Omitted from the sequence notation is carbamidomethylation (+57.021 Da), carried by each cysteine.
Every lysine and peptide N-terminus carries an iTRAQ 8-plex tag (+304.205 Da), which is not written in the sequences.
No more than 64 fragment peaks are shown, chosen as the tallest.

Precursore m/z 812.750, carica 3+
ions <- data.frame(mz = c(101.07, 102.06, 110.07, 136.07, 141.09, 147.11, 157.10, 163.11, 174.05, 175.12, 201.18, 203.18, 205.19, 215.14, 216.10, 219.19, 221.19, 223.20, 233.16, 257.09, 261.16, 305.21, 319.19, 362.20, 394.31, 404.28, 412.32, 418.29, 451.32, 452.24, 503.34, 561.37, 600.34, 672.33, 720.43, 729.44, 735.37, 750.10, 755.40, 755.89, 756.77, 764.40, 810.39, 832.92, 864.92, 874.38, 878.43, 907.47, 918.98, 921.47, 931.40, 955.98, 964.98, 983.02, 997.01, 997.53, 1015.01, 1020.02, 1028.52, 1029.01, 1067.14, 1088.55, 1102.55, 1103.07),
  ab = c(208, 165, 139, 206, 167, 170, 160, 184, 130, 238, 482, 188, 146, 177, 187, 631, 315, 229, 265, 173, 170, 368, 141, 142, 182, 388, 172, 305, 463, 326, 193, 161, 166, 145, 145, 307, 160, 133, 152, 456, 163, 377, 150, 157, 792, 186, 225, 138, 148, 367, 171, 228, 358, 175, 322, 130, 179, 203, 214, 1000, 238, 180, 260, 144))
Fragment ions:
b12^2: 1029.01
b9^2: 864.92
b8^2: 755.89
intact tag: 305.21
b10^2: 921.47
b11^2: 964.98
b1: 452.24
b13^2: 1102.55
b11-H2O^2: 955.98
imm. Q: 101.07
imm. Y: 136.07
b12-H2O^2: 1020.02
b5: 874.38
y2-H2O: 215.14
b6: 931.40
y1-H2O: 102.06
b3: 672.33
y3-H2O: 362.20
ID: M[Oxidation]GYSDGFKW[Dioxidation]LSQFLT - good, 90%
PTMs: oxidation on M1 and dioxidation on W9
Cleavages seen: 10 of 14
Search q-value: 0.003
Protein's organism: Phaeodactylum tricornutum

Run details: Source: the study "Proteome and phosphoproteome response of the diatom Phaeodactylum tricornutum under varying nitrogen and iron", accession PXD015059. The material is from Phaeodactylum tricornutum. Cleavage enzyme: trypsin. The experiment used LTQ Orbitrap Velos as its mass spectrometer.